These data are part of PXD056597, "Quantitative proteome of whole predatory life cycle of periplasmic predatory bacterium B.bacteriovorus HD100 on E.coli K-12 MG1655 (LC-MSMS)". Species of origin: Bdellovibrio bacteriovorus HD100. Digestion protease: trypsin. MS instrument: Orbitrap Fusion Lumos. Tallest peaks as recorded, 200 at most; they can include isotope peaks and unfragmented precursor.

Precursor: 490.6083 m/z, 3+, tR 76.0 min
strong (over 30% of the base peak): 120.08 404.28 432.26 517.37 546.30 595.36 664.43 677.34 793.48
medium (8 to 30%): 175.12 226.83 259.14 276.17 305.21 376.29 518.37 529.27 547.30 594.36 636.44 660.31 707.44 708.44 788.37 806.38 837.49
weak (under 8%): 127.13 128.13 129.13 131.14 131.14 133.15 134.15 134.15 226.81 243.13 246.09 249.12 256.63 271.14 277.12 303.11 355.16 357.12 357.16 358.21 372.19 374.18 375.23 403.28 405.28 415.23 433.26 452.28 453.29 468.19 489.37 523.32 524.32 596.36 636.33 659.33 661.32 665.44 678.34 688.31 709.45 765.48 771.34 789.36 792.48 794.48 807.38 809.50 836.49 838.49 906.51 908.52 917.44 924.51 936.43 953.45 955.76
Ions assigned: 175.12 -> y1+, 276.17 -> y2+, 375.23 -> y3+, 432.26 -> y4+, 546.30 -> y5+, 677.34 -> y6+, 806.38 -> y7+, 953.45 -> y8+, 404.28 -> b1+, 517.37 -> b2+, 664.43 -> b3+, 793.48 -> b4+, 924.51 -> b5+, 259.14 -> y2-NH3+, 358.21 -> y3-NH3+, 415.23 -> y4-NH3+, 529.27 -> y5-NH3+, 659.33 -> y6-H2O+, 660.31 -> y6-NH3+, 788.37 -> y7-H2O+, 789.36 -> y7-NH3+, 936.43 -> y8-NH3+, 906.51 -> b5-H2O+, 376.29 -> a1+, 636.44 -> a3+, 765.48 -> a4+, 246.09 -> internal MN, 249.12 -> internal FE-CO, 271.14 -> internal NGV, 277.12 -> internal FE, 303.11 -> internal MNG, 372.19 -> internal NGVT, 120.08 -> F immonium, 305.21 -> cleaved tag, 127.13 -> reporter ion, 128.13 -> reporter ion, 129.13 -> reporter ion, 131.14 -> reporter ion, 131.14 -> reporter ion, 133.15 -> reporter ion, 134.15 -> reporter ion, 134.15 -> reporter ion, 405.28 -> b1+ M+1, 433.26 -> y4+ M+1, 518.37 -> b2+ M+1, 547.30 -> y5+ M+1, 661.32 -> y6-NH3+ M+1, 665.44 -> b3+ M+1, 678.34 -> y6+ M+1, 794.48 -> b4+ M+1, 807.38 -> y7+ M+1
Proposed peptide: (+304.21)-VLFEMNGVTR (confidence 0.99)
Modifications: a TMTpro tag on the N-terminus
Molecular formula: C59[13C]7H109N15[15N]2O18S
Calculated mass: 1468.8033 Da
Precursor error: -0.1 ppm
Explained intensity: 78%
Bond coverage: 9 of 9
Protein: Large ribosomal subunit protein uL16 (rplP, Q6MJ21)
Protein positions: 102-111
Precursor neutral mass: 1468.803 Da
Order not shown by the fragments: none